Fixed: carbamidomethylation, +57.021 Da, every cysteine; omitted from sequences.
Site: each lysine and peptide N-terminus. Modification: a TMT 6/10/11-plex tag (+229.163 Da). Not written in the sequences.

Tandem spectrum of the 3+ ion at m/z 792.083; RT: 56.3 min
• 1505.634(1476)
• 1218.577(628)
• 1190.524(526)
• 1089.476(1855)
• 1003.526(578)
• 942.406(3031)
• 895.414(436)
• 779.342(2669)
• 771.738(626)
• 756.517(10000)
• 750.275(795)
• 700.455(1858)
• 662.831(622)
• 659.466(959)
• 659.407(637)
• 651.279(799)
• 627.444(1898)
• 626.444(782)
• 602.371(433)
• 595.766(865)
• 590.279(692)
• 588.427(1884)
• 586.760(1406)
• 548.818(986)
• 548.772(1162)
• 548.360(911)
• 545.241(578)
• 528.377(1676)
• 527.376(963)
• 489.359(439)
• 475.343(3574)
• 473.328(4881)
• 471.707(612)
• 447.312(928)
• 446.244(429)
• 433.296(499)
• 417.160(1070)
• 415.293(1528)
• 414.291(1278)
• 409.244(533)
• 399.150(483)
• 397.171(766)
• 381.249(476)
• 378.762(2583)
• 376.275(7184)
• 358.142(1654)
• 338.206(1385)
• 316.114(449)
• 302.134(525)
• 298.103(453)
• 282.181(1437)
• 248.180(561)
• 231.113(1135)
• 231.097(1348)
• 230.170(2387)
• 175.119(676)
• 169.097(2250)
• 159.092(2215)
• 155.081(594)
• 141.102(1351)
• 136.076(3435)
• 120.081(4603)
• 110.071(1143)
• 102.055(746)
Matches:
1. TDMSDYFTEADIPALVK (very strong)
Mods: only the fixed ones
Explained intensity: 58%
Cleavages seen: 11 of 16
Protein: Alcohol dehydrogenase (DQK91_04400, A0A6P1ZLB7)
Taxon: Oceanidesulfovibrio marinus
Measured neutral mass: 2373.227 Da
Residues the ladder does not order: T1-D2, M3-D5, E9-D11
Labelled peaks: 756.517: y5, 376.275: y1, 120.081: imm F, 475.343: y2, 136.076: imm Y, 942.406: b6, 779.342: b5, 378.762: y5++, 230.170: cleaved tag, 169.097: internal PA, 588.427: y3, 1089.476: b7, 1505.634: b11, 282.181: internal IPA, 141.102: internal PA-CO, 231.097: internal TE, 417.160: internal TEAD, 659.466: y4, 102.055: imm E, 1190.524: b8, 302.134: internal TEA, 381.249: internal PALV, 298.103: internal EAD-H2O, 316.114: internal EAD, 446.244: b2

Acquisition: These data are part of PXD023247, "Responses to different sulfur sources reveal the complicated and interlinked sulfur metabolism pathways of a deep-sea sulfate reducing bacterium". This one is from Oceanidesulfovibrio marinus. Conditions of this sample: run type: fraction series; strain: CS1; material: cells. The peptides come from proteins digested with trypsin. Instrument used: Q Exactive Plus. Fragmentation used: HCD.